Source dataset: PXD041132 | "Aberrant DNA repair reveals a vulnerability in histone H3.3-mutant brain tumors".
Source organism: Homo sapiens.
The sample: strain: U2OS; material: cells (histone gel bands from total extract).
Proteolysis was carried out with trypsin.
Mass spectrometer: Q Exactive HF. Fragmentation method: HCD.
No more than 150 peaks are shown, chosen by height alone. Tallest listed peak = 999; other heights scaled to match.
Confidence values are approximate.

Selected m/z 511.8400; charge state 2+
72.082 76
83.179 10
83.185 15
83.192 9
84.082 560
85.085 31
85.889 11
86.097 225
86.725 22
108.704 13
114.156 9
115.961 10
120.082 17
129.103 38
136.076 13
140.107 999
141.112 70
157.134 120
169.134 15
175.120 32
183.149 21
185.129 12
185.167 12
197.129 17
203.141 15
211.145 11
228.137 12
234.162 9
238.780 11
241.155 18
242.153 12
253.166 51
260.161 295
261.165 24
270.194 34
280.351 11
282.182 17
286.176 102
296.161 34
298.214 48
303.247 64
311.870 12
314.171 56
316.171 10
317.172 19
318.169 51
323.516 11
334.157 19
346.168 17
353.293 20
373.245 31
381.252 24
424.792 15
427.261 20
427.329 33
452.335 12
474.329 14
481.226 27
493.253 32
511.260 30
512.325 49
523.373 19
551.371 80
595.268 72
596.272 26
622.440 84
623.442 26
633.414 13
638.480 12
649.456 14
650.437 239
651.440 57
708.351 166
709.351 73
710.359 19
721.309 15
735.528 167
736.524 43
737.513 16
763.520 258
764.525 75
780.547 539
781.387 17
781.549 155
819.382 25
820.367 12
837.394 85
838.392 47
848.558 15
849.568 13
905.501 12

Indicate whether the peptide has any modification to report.
Yes, it has propionylation on K8.

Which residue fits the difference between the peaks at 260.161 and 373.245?
The gap comes to 113.084. The residue that fits is leucine or isoleucine (L/I), residue mass 113.084.

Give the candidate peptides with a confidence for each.
LRPIAVIK[+56.0262]G
Est. probability: 90%

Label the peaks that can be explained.
72.08 immonium V
86.10 immonium L/I
253.17 b2-NH3
260.16 y2
261.17 y2 13C
270.19 b2
282.18 internal PIA
373.25 y3
381.25 internal PIAV
474.33 b8^2
523.37 a5
551.37 b5
622.44 a6
623.44 a6 13C
633.41 b6-NH3
650.44 b6
651.44 b6 13C
735.53 a7
763.52 b7
764.53 b7 13C

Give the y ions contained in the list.
y2 and y3.

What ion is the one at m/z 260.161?
At m/z 260.161: y2, corresponding to the last 2 residues (KG), charge 1+.

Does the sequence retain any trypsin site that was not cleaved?
Missed cleavages: none.

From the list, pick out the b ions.
b2, b5, b6, b7 and b8.